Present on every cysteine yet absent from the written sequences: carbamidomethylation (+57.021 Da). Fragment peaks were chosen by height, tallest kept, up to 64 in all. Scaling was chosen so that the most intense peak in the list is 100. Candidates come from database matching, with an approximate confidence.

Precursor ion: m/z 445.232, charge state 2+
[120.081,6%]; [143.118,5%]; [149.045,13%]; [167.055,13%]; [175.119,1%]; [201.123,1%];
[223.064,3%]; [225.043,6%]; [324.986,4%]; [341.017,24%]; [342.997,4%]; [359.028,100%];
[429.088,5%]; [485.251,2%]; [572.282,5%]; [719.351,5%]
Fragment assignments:
y1	175.119
y3	485.251
y4	572.282
y5	719.351
a2	143.118
imm. F	120.081
Peptide candidates:
#1 GLFSFYR	90%
Modified residues: none; Elemental formula: C44H60N10O10; Share of listed intensity explained: 12%; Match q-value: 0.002; Residues the ladder does not order: G1-L2, F5-Y6

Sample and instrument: The proteins were cleaved with trypsin. The peak lists were processed by MaxQuant, which moves fragments of known charge to their 1+ m/z.